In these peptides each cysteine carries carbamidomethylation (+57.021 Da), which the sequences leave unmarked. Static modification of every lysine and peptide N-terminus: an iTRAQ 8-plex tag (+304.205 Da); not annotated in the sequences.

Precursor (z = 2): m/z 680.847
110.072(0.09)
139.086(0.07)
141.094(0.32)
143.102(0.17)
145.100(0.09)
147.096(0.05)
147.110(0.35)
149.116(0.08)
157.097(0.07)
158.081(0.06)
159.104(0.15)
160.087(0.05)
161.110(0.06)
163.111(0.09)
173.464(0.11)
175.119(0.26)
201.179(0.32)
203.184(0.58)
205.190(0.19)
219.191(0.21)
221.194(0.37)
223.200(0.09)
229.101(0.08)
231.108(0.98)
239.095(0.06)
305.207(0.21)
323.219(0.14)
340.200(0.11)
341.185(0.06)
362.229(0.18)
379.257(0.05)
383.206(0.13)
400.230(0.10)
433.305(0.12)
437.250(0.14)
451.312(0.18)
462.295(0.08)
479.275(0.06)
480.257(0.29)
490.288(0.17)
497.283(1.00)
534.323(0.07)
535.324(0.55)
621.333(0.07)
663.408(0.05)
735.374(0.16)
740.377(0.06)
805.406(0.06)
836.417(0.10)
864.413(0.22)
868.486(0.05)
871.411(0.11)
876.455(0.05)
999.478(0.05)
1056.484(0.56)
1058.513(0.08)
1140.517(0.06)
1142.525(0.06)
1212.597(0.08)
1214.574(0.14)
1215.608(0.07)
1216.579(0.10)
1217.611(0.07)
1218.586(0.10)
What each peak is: 175.12 is y1; 400.23 is y4; 497.28 is y5; 740.38 is y7; 871.41 is y8; 999.48 is y9; 362.23 is b1; 490.29 is b2; 621.33 is b3; 735.37 is b4; 864.41 is b5; 1058.51 is b7; 383.21 is y4-NH3; 480.26 is y5-NH3; 462.30 is a2; 836.42 is a5
Peptide candidates:
1. GQMNEPPGAR (confidence 0.99)
Elemental formula: C49[13C]7H93N18[15N]O18S
Theoretical neutral mass: 1359.6872 Da
Explained intensity: 28%
Bonds covered: 8 of 9
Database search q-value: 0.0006
Order not shown by the fragments: G8-A9

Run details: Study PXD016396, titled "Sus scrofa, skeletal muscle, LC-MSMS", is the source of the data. Species of origin: Sus scrofa domesticus. Experimental condition: run type: fraction series; strain: Duroc x Landrace x Large White crossbred; material: longissimus dorsi skeletal muscle; multiplexed diets: control (1.31% lysine), lysine deficiency (0.83% lysine), lysine rescue, pooled reference; fraction: 8. The protein sample was treated with trypsin for digestion. Recorded with HCD fragmentation (instrument: Orbitrap Fusion).